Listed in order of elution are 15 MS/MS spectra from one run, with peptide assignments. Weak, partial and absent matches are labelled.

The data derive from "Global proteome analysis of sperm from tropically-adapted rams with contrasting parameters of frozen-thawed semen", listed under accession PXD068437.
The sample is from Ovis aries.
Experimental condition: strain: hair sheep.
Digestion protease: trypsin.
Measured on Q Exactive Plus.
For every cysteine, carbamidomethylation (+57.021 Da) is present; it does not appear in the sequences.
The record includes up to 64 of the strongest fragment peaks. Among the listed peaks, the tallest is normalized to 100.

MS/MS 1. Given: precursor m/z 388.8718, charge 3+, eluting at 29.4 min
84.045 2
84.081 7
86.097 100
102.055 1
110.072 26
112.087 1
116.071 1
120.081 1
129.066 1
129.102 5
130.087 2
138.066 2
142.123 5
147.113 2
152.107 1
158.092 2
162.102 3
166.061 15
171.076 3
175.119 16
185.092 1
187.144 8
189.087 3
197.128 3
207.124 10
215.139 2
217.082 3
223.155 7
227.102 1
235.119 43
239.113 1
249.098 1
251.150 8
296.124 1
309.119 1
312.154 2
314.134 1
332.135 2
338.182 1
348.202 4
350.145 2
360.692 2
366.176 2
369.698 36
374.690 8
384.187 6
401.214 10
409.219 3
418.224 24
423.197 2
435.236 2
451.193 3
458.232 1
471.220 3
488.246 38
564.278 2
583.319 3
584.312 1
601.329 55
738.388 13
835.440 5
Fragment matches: {"imm(E-18)": 84.045, "imm(L/I)": 86.097, "imm(E)": 102.055, "imm(H)": 110.072, "imm(R-17)": 112.087, "y1-17": 158.092, "y1": 175.119, "int. SP": 185.092, "a2": 187.144, "int. TD-28": 189.087, "b2-18": 197.128, "int. PH-28": 207.124, "b2": 215.139, "int. TD": 217.082, "int. HL-28": 223.155, "int. PE": 227.102, "int. PH": 235.119, "int. HL": 251.150, "int. TDP-18": 296.124, "b3-18": 312.154, "int. TDP": 314.134, "int. HLS": 338.182, "int. PHL": 348.202, "int. DPH": 350.145, "y6-18^2": 360.692, "y6^2": 369.698, "y3-17": 384.187, "y3": 401.214, "y7-18^2": 409.219, "y7^2": 418.224, "int. PHLS": 435.236, "int. TDPH": 451.193, "y4-17": 471.220, "y4": 488.246, "b5": 564.278, "y5-18": 583.319, "y5": 601.329, "y6": 738.388, "y7": 835.440}
Peptide call: ITDPHLSPER (0.99)

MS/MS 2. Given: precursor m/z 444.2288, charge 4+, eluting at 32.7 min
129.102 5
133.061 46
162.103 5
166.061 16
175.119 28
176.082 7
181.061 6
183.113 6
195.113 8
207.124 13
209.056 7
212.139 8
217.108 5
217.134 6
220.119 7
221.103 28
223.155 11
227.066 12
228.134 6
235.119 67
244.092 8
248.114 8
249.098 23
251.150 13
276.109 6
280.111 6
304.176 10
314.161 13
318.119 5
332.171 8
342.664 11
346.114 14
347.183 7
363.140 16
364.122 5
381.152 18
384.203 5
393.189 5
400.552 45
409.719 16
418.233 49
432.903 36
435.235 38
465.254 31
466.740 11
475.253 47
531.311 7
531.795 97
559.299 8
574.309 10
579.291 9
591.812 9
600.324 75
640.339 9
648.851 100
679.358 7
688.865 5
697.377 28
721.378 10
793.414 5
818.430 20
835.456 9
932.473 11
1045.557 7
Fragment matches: {"y1": 175.119, "int. PP": 195.113, "int. HP-28": 207.124, "int. HL-28": 223.155, "b2-17": 227.066, "int. LN": 228.134, "int. HP": 235.119, "b2": 244.092, "int. HL": 251.150, "int. FR": 304.176, "int. HPP": 332.171, "b3-18": 363.140, "b3-17": 364.122, "b3": 381.152, "y9^3": 400.552, "y6-17^2": 409.719, "y6^2": 418.233, "y10^3": 432.903, "y3": 435.235, "y11^3": 465.254, "y7-17^2": 466.740, "y7^2": 475.253, "y8^2": 531.795, "int. PPHLN": 559.299, "y4-17": 574.309, "y9-17^2": 591.812, "y9^2": 600.324, "y10-17^2": 640.339, "y10^2": 648.851, "y11-17^2": 688.865, "y11^2": 697.377, "y5-17": 721.378, "y6-17": 818.430, "y6": 835.456, "y7-17": 932.473, "y8-17": 1045.557}
Peptide call: DQHPPHLNPFRPYR (0.99)

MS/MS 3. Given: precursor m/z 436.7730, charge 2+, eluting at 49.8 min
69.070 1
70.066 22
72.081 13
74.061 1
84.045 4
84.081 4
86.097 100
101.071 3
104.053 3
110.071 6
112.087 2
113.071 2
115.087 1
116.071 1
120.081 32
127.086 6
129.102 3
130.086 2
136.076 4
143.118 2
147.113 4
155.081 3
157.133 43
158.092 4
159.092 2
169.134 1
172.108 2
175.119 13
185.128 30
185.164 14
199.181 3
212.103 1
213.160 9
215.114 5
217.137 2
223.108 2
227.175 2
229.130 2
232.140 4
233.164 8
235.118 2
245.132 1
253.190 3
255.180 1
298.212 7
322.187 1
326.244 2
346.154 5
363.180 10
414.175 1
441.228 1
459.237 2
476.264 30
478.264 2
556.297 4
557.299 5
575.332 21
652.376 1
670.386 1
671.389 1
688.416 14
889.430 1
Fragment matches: {"imm(V)": 72.081, "imm(L/I)": 86.097, "imm(M)": 104.053, "imm(R-17)": 112.087, "a2": 157.133, "y1-17": 158.092, "y1": 175.119, "b2": 185.128, "int. LV-28": 185.164, "int. LL-28": 199.181, "int. LV": 213.160, "y2-17": 215.114, "int. LM-28": 217.137, "int. LL": 227.175, "y2": 232.140, "int. LM": 245.132, "b3": 298.212, "int. LLV": 326.244, "y3-17": 346.154, "y3": 363.180, "y4-17": 459.237, "y4": 476.264, "y5": 575.332, "y6-17": 671.389, "y6": 688.416}
Peptide call: ALLVLMGR (0.99)

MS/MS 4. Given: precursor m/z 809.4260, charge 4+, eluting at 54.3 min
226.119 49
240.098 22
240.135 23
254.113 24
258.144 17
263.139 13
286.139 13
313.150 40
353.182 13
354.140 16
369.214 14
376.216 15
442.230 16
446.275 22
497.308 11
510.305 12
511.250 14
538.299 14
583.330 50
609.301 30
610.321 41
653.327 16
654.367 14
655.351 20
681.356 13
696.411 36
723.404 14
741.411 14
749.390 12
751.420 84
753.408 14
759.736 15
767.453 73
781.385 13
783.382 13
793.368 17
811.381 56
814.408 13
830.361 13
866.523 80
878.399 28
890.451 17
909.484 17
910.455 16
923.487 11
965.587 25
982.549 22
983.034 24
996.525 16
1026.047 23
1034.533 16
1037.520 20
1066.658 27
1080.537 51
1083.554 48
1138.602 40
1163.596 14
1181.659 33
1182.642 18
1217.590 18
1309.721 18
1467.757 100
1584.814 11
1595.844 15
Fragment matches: {"int. SVA-18": 240.135, "int. SVA": 258.144, "int. PST": 286.139, "int. PQS": 313.150, "int. PSLA": 369.214, "y6^2": 376.216, "int. PSSVA": 442.230, "int. PSLAK": 497.308, "int. PQSPSL": 610.321, "y5": 654.367, "y19^3": 655.351, "y6": 751.420, "y8": 909.484, "y19^2": 982.549, "y9": 996.525, "y20^2": 1026.047, "y10": 1083.554, "y22^2": 1138.602, "b24^2": 1163.596, "y11": 1182.642, "y14": 1467.757, "y15": 1595.844}
Peptide call: SMPSSVASVLPQSPSLAKPSTVSSGTPTLQHR (0.90)

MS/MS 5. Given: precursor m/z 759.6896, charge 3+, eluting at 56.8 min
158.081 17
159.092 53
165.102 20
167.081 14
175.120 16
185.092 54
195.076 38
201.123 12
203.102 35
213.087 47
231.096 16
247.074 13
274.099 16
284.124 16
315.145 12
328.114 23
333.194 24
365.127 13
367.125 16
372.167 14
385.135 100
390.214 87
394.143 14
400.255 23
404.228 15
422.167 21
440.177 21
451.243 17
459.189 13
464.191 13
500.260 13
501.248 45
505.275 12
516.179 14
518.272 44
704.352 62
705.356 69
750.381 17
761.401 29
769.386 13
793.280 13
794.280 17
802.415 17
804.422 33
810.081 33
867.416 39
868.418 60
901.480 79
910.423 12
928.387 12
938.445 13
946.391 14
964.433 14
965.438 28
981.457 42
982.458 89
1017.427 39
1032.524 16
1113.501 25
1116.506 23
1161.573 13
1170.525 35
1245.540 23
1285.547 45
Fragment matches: {"imm(W)": 159.092, "y2-17": 201.123, "a2": 203.102, "b2-18": 213.087, "b2": 231.096, "int. PGE": 284.124, "y3": 404.228, "y8^2": 451.243, "y4": 505.275, "y7": 804.422, "y8": 901.480, "b9-18": 928.387, "b9": 946.391, "b10": 1017.427, "y9": 1032.524, "b11": 1116.506, "y10": 1161.573, "b12": 1245.540}
Peptide call: TETASHTSMAVEMPGELTWAK (0.90)

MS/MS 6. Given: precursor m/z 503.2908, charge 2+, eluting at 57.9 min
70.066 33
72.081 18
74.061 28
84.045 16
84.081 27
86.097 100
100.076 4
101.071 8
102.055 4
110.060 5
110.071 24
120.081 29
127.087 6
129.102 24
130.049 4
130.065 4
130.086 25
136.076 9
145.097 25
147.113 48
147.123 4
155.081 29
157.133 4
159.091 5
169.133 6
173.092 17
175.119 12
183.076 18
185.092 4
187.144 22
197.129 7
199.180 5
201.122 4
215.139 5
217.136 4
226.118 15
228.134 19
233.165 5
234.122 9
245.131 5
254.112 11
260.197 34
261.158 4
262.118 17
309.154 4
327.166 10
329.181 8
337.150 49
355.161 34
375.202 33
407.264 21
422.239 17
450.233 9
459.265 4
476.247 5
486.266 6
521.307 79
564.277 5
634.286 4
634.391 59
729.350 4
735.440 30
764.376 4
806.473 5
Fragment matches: {"imm(T)": 74.061, "imm(Q-17)": 84.045, "imm(K-17)": 84.081, "imm(L/I)": 86.097, "a1": 101.071, "imm(F)": 120.081, "y1-18": 129.102, "y1-17": 130.086, "int. AT-28": 145.097, "y1": 147.113, "int. AT-18": 155.081, "int. AT": 173.092, "b2-17": 183.076, "int. TI-28": 187.144, "int. TI-18": 197.129, "int. TI": 215.139, "int. IN": 228.134, "int. NF-28": 234.122, "b3-17": 254.112, "y2": 260.197, "y4^2": 261.158, "int. NF": 262.118, "int. TIN": 329.181, "b4-17": 355.161, "int. INF": 375.202, "y3": 407.264, "int. TINF": 476.247, "y4": 521.307, "y5": 634.391, "b7-17": 729.350, "y6": 735.440, "y7": 806.473}
Peptide call: QAATINFLK (0.99)

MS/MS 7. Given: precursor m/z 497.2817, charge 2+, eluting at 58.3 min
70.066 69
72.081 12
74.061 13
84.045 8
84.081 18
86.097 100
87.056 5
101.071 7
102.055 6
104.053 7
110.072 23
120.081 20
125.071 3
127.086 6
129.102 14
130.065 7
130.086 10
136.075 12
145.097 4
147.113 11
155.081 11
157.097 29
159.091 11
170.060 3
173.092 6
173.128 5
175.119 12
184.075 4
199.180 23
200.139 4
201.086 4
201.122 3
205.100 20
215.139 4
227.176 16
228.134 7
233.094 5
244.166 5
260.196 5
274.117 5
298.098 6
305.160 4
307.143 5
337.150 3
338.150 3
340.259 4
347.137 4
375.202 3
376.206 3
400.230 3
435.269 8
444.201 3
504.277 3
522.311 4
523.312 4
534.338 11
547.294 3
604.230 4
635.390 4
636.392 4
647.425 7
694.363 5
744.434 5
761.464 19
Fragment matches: {"imm(V)": 72.081, "a1": 74.061, "imm(L/I)": 86.097, "imm(N)": 87.056, "imm(M)": 104.053, "imm(F)": 120.081, "y1": 175.119, "a2": 205.100, "b2": 233.094, "y2-17": 305.160, "b3": 347.137, "y3": 435.269, "y4": 534.338, "y5": 647.425, "y6-17": 744.434, "y6": 761.464}
Peptide call: TMNLVLFR (0.99)

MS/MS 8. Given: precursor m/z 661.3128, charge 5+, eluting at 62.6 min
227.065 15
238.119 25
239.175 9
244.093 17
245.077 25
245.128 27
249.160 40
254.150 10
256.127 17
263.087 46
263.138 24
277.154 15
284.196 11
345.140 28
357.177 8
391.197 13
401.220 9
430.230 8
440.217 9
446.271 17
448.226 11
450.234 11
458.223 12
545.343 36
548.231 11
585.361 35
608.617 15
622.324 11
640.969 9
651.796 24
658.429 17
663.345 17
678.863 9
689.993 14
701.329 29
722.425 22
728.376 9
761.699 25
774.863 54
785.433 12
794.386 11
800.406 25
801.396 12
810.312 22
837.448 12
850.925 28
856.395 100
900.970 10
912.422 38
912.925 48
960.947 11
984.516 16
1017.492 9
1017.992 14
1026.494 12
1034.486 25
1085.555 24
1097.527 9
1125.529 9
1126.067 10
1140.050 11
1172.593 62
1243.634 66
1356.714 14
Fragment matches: {"y2-18": 245.077, "y2": 263.087, "b8^2": 458.223, "b20^3": 761.699, "b7": 800.406, "y7": 810.312, "b18-18^2": 1026.494}
Peptide call: SKPFPWGDGNHTLFHNPHVNPLPTGYEDE (0.60)

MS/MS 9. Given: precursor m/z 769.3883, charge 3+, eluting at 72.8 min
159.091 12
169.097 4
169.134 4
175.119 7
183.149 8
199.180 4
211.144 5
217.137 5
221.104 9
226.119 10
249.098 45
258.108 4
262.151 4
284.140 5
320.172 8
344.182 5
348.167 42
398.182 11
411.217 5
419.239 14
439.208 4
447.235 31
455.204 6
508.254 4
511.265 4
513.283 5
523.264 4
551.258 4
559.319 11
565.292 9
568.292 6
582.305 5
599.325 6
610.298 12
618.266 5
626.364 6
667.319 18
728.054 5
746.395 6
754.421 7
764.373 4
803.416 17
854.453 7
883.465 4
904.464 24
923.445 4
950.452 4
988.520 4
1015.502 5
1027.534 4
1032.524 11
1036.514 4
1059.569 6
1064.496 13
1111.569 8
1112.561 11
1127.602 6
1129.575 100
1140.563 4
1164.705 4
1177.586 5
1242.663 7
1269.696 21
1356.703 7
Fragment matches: {"imm(W)": 159.091, "y1": 175.119, "int. LP-28": 183.149, "int. LP": 211.144, "a2": 221.104, "int. PQ": 226.119, "b2": 249.098, "y2": 262.151, "int. PW": 284.140, "a3": 320.172, "b3": 348.167, "int. PWN": 398.182, "a4": 419.239, "b4": 447.235, "int. GPWN": 455.204, "y9-17^2": 508.254, "int. PWNL": 511.265, "y10^2": 565.292, "y5-17": 582.305, "y5": 599.325, "b5": 610.298, "b6": 667.319, "y6": 746.395, "b7": 764.373, "y7": 803.416, "y8": 904.464, "b8": 950.452, "y9-17": 1015.502, "y9": 1032.524, "b9": 1064.496, "y10-18": 1111.569, "y10": 1129.575, "b10": 1177.586, "y11": 1242.663, "y12": 1356.703}
Peptide call: (-17.03)-QHVVYGPWNLPQTGFSHLSR (0.99)

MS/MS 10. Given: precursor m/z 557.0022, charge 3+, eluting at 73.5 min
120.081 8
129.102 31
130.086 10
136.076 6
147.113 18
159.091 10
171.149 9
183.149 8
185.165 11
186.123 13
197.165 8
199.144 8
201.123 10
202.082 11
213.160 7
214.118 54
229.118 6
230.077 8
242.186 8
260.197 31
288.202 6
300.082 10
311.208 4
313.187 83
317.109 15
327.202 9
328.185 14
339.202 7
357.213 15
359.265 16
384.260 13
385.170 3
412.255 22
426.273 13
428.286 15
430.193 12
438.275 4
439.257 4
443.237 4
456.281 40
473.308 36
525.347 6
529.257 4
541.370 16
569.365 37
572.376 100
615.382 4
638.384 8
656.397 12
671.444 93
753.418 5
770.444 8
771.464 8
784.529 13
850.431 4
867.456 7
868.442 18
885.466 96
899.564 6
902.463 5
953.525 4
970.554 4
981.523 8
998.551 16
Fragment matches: {"y1-18": 129.102, "y1-17": 130.086, "y1": 147.113, "int. VV-28": 171.149, "int. VL-28": 185.165, "int. VN-28": 186.123, "int. VV": 199.144, "int. LS": 201.123, "int. SN": 202.082, "int. VL": 213.160, "int. VN": 214.118, "int. LD": 229.118, "int. ND": 230.077, "b2": 242.186, "y2": 260.197, "int. VVN": 313.187, "int. SND": 317.109, "int. NVL": 327.202, "int. LDV": 328.185, "b3-18": 339.202, "b3": 357.213, "y3": 359.265, "int. VVNV": 412.255, "int. LVVN": 426.273, "a4": 428.286, "int. LSND": 430.193, "b4-18": 438.275, "b4-17": 439.257, "b8^2": 443.237, "b4": 456.281, "y4": 473.308, "a5": 541.370, "b5": 569.365, "y5": 572.376, "b6-18": 638.384, "b6": 656.397, "y6": 671.444, "b7-17": 753.418, "b7": 770.444, "y7": 784.529, "b8-18": 867.456, "b8-17": 868.442, "b8": 885.466, "a9": 970.554, "b9-17": 981.523, "b9": 998.551}
Peptide call: KLDVLSNDLVVNVLK (0.99)

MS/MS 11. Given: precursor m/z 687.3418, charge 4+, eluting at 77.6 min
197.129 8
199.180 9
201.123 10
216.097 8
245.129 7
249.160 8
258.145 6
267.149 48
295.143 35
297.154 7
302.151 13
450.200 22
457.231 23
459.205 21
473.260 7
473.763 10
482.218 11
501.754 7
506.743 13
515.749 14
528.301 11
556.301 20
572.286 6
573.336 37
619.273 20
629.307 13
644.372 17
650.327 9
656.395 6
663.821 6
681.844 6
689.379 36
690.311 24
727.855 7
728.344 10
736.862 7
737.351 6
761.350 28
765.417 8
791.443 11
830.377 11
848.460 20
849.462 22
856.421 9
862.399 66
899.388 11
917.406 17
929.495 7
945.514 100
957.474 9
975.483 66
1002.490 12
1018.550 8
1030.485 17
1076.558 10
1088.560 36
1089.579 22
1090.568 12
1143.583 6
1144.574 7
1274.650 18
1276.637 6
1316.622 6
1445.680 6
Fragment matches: {"int. SL": 201.123, "int. SQ": 216.097, "int. GSL": 258.145, "b8-18^2": 450.200, "b3": 457.231, "b8^2": 459.205, "y3": 482.218, "b9-18^2": 506.743, "b9^2": 515.749, "a4": 528.301, "b4": 556.301, "b10^2": 572.286, "y4": 619.273, "b11^2": 629.307, "b12-18^2": 663.821, "y5": 690.311, "b13-18^2": 727.855, "b13-17^2": 728.344, "b13^2": 736.862, "y6": 761.350, "b7": 830.377, "y7": 862.399, "b8-18": 899.388, "b8": 917.406, "y8-18": 957.474, "y8": 975.483, "a9": 1002.490, "b9": 1030.485, "y9": 1088.560, "b10": 1143.583, "y10": 1274.650}
Peptide call: RYHVCGGSLLNSQWLLTAAHCFR (0.99)

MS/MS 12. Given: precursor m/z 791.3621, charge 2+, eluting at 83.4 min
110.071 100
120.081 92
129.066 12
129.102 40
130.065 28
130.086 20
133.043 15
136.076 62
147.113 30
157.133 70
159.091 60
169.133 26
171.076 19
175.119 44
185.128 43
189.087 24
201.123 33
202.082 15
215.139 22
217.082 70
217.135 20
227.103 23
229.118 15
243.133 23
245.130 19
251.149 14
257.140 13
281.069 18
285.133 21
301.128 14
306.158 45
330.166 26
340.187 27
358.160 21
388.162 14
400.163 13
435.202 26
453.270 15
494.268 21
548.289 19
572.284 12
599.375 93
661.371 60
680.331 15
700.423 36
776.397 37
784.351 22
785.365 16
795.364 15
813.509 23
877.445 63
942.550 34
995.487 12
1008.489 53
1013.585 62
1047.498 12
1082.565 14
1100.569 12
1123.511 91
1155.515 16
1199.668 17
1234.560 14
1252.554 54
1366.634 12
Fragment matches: {"y1": 175.119, "a2": 189.087, "b2": 217.082, "y2": 306.158, "b3": 330.166, "int. DLE": 358.160, "y3": 435.202, "y4": 548.289, "y5": 661.371, "y6": 776.397, "y7": 877.445, "y8": 1008.489, "y9": 1123.511, "y10": 1252.554}
Peptide call: TDLEDMTDLIEMR (0.99)

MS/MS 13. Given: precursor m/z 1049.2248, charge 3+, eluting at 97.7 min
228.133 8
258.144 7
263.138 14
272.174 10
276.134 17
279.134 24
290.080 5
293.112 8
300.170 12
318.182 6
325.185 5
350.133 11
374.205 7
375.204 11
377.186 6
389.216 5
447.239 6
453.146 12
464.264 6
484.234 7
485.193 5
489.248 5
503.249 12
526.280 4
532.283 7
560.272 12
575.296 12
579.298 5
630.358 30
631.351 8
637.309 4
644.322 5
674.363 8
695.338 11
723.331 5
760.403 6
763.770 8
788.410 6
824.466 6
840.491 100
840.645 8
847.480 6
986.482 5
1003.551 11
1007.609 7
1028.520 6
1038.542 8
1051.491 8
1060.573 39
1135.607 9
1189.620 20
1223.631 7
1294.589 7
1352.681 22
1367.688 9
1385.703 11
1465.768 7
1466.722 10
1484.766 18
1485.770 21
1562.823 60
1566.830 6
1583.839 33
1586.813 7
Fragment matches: {"int. SGL": 258.144, "int. YV": 263.138, "int. YE": 293.112, "int. YEG": 350.133, "int. PIY": 374.205, "int. PIYE": 503.249, "int. PIYEG": 560.272, "y6": 630.358, "int. PIYEGY": 723.331, "y8": 840.491, "y9": 1003.551, "y10": 1060.573, "b12": 1135.607, "y11": 1189.620, "y12": 1352.681, "b14-18": 1367.688, "b14": 1385.703, "y13": 1465.768, "b15": 1484.766, "b15 iso1": 1485.770, "y14": 1562.823, "b16": 1583.839}
Peptide call: TSGLVVEVGHGVSYVVPIYEGYPLPSITGR (0.90)

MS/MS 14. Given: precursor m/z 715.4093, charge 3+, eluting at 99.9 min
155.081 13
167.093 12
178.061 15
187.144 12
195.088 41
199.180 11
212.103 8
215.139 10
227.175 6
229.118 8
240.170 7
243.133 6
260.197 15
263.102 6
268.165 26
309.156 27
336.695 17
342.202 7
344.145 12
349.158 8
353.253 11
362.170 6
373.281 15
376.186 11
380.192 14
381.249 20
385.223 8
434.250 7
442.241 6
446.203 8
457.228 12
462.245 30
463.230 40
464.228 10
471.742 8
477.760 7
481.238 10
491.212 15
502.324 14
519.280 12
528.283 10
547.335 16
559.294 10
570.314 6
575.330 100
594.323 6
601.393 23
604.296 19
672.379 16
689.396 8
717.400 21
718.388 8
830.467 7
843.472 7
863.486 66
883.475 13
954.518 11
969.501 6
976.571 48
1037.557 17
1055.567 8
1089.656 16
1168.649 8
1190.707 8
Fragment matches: {"int. PG": 155.081, "a2": 167.093, "y3^2": 187.144, "b2": 195.088, "int. II-28": 199.180, "int. PN": 212.103, "int. TL": 215.139, "int. II": 227.175, "int. VE": 229.118, "int. EL": 243.133, "y2": 260.197, "int. FD": 263.102, "int. PGI": 268.165, "int. PPN": 309.156, "b7^2": 336.695, "int. VEL": 342.202, "int. DVE": 344.145, "b4": 349.158, "int. FDV": 362.170, "y3": 373.281, "int. IFD": 376.186, "int. PPNA": 380.192, "int. PGII": 381.249, "b8^2": 385.223, "a5": 434.250, "b9^2": 442.241, "int. DVEL": 457.228, "b5": 462.245, "b10^2": 477.760, "int. PPNAT": 481.238, "int. FDVE": 491.212, "y4": 502.324, "b11-18^2": 519.280, "b11^2": 528.283, "a6": 547.335, "b6": 575.330, "int. PPNATL": 594.323, "y5": 601.393, "b7": 672.379, "y7": 863.486, "b9": 883.475, "b10": 954.518, "y8": 976.571, "b11-18": 1037.557, "b11": 1055.567, "y9": 1089.656, "b12": 1168.649, "y10": 1190.707}
Peptide call: GHPGIIPPNATLIFDVELLK (0.99)

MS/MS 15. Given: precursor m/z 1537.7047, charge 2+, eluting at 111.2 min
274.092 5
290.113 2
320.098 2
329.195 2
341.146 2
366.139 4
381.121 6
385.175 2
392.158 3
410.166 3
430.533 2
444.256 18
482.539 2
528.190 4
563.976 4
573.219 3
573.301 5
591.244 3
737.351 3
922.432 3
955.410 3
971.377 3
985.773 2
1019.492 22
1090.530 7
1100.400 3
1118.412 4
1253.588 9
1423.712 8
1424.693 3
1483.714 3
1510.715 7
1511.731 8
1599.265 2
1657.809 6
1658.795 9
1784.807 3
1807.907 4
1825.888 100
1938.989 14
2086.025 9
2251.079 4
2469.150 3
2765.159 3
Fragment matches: {"y3-18": 329.195, "b4-18": 341.146, "int. YGC": 381.121, "y4": 444.256, "int. GCYF": 528.190, "y5": 573.301, "b6-18": 591.244, "y7": 922.432, "y8": 1019.492, "y9": 1090.530, "b10-18": 1118.412, "y10": 1253.588, "y12": 1423.712, "y13": 1510.715, "y13 iso1": 1511.731, "y14": 1657.809, "y16-18": 1807.907, "y16": 1825.888, "y17": 1938.989, "y18": 2086.025}
Peptide call: EAGTSYGCYFIPAFSGLYAPYWEPTAR (0.90)